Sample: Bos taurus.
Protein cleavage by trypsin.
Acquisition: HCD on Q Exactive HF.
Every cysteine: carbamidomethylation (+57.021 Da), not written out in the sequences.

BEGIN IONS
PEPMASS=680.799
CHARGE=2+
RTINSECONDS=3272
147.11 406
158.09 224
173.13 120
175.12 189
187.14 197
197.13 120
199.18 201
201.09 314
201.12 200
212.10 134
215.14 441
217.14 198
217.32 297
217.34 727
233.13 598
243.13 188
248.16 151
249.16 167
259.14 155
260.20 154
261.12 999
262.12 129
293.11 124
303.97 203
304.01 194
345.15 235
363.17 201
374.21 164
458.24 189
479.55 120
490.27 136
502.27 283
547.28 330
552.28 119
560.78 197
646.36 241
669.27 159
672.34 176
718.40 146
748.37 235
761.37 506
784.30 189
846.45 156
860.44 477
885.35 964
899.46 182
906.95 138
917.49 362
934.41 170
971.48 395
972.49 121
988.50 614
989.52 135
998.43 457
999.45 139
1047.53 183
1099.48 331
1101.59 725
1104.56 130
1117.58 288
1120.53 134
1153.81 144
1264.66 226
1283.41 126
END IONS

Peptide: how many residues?
Residues: 12.

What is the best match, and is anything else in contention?
- GGFTITDEYDDK (secure, 99%)

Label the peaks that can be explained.
y1 147.11; y5 669.27; y6 784.30; y7 885.35; y8 998.43; b3 262.12; b4 363.17; b10 1099.48; b4-H2O 345.15; b5-H2O 458.24

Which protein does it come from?
Na/Ca exchanger isoform NACA3 (ncx1, O97792), residues 66 to 77; number of other genes with the same peptide: 1.

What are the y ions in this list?
y1, y5, y6, y7 and y8.

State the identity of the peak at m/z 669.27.
m/z 669.27 represents y5, namely the last 5 residues (EYDDK), charge 1+.